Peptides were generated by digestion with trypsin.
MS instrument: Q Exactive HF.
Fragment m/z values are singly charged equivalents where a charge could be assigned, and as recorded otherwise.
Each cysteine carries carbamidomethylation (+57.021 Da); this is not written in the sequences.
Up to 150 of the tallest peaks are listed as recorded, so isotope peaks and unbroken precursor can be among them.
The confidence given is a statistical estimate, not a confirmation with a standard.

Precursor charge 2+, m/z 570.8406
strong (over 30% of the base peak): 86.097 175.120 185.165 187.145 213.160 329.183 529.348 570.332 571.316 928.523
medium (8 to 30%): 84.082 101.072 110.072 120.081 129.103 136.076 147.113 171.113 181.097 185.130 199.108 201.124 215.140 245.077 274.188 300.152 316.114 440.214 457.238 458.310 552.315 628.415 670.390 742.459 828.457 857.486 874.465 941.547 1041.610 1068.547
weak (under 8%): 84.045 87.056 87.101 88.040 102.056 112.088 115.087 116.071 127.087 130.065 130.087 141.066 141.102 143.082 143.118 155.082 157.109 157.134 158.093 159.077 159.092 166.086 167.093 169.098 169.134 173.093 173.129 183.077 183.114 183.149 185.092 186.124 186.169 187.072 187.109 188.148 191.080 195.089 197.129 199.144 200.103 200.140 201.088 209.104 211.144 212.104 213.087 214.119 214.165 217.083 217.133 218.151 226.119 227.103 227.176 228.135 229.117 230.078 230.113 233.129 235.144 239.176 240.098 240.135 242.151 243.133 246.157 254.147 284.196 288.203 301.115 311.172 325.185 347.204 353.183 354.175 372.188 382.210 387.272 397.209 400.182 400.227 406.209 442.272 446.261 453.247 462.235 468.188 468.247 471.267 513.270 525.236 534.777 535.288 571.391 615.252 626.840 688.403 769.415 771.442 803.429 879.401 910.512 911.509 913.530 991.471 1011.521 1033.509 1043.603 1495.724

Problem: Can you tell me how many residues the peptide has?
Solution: Residues: 11.

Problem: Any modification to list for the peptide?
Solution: None to report.

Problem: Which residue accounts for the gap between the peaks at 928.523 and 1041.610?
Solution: The residue matching the gap of 113.087 is leucine or isoleucine (L/I), residue mass 113.084.

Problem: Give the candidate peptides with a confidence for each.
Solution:
1) VLADNVAAVLR | 0.99

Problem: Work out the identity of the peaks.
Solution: imm(L/I) = 86.097, imm(N) = 87.056, imm(L/I) iso1 = 87.101, imm(D) = 88.040, imm(R-NH3) = 112.088, int AA-CO = 115.087, int AA = 143.082, int VA-CO = 143.118, y(1)-H2O = 157.109, int LA-CO = 157.134, y(1)-NH3 = 158.093, int AD-CO = 159.077, int VA = 171.113, y(1) = 175.120, int LA = 185.130, a(2) = 185.165, int NV-CO = 186.124, a(2) iso1 = 186.169, int AD = 187.072, b(2) = 213.160, int NV = 214.119, b(2) iso1 = 214.165, int DN = 230.078, int VAA = 242.151, b(3) = 284.196, y(2) = 288.203, int ADN = 301.115, y(3) = 387.272, int ADNV = 400.182, y(4) = 458.310, b(5) = 513.270, y(5) = 529.348, y(6) = 628.415, y(7) = 742.459, y(8) = 857.486, y(9)-H2O = 910.512, y(9) = 928.523, y(10) = 1041.610

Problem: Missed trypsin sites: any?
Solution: No.